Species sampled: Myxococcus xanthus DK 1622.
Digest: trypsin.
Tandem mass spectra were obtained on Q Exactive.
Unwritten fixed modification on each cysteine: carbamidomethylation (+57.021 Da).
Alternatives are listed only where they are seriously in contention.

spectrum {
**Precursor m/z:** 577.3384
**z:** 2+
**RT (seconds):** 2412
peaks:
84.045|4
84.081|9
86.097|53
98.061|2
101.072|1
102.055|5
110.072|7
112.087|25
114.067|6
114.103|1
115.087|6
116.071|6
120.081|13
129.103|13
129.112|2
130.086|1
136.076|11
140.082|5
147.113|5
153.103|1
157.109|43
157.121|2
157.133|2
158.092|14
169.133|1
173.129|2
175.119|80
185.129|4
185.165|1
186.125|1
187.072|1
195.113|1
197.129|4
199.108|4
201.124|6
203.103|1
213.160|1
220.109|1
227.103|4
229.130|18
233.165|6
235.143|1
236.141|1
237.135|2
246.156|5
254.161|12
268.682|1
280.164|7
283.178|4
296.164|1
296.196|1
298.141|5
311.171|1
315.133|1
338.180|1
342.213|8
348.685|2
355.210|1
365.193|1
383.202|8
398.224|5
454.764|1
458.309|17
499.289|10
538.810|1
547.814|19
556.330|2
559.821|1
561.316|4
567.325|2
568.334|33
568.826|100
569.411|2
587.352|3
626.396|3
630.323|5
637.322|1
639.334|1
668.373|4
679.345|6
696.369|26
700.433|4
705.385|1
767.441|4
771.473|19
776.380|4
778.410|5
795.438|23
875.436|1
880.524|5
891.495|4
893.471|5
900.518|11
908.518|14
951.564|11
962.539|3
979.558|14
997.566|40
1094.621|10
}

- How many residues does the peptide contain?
  Residue count: 10.

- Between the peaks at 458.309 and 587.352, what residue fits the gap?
  A gap of 129.043 fits glutamate (E), residue mass 129.043.

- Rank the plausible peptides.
  RPEALEVLAR
Assignment confidence: 99%

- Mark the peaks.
  84.045  immonium E-H2O
86.097  immonium L/I
102.055  immonium E
112.087  immonium R-NH3
129.112  a1
157.109  y1-H2O
157.133  AL-CO internal
158.092  y1-NH3
175.119  y1
185.129  AL internal
185.165  VL-CO internal
199.108  PE-CO internal
213.160  VL internal
227.103  PE internal
229.130  y2-NH3
237.135  b2-NH3
246.156  y2
254.161  b2
298.141  PEA internal
342.213  y3-NH3
348.685  b6 2+
355.210  a3
365.193  b3-H2O
383.202  b3
398.224  b7 2+
454.764  b8 2+
458.309  y4
499.289  y9 2+
567.325  b5
568.334  parent-H2O 2+
568.826  parent-NH3 2+
587.352  y5
639.334  PEALEV internal
668.373  a6
679.345  b6-NH3
696.369  b6
700.433  y6
767.441  a7
771.473  y7
778.410  b7-NH3
795.438  b7
880.524  a8
891.495  b8-NH3
900.518  y8
908.518  b8
951.564  a9
962.539  b9-NH3
979.558  b9
997.566  y9

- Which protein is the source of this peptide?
  WD domain G-beta repeat/PBS lyase HEAT-like repeat protein (MXAN_0142, Q1DFZ8), residues 1516 to 1525.

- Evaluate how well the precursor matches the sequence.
  theoretical_mz=577.3380; error=+0.6 ppm.

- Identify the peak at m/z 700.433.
  Ion y6 is the peak at m/z 700.433: the last 6 residues (LEVLAR), charge 1+.

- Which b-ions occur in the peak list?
  b2, b3, b5, b6, b7, b8 and b9.